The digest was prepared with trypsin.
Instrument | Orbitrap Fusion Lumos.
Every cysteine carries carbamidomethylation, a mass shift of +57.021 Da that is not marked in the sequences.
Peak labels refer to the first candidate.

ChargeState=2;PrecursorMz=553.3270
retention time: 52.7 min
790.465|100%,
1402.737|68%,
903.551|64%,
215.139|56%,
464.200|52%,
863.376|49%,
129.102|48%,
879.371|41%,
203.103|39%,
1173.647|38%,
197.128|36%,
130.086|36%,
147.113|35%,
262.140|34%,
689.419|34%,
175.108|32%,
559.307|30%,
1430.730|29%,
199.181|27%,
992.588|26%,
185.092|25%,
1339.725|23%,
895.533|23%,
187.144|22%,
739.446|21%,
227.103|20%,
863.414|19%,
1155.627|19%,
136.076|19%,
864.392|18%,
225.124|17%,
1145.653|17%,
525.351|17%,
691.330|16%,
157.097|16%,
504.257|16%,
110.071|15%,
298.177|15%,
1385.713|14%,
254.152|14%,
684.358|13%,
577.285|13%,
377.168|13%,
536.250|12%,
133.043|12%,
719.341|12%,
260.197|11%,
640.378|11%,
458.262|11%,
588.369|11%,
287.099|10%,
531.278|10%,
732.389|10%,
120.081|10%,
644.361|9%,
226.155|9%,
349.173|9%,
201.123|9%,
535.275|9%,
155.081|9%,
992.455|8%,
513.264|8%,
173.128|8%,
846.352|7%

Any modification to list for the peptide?
Modifications to report: none.

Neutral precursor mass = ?
It comes to 1104.639 Da, via (m/z − 1.00728) × 2.

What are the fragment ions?
y1 147.11 | y2 260.20 | y5 588.37 | y6 689.42 | y7 790.47 | y8 903.55 | b2 203.10 | y1-H2O 129.10 | y1-NH3 130.09 | b2-H2O 185.09 | b3-H2O 298.18 | a2 175.11

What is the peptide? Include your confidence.
TTITTTQVLK
Match confidence: 99%
Probable co-eluting peptide: ELGDNISDDK (2+, m/z 553.25): y2 262.14 | y3 377.17 | y4 464.20 | y5 577.29 | y6 691.33 | y8 863.38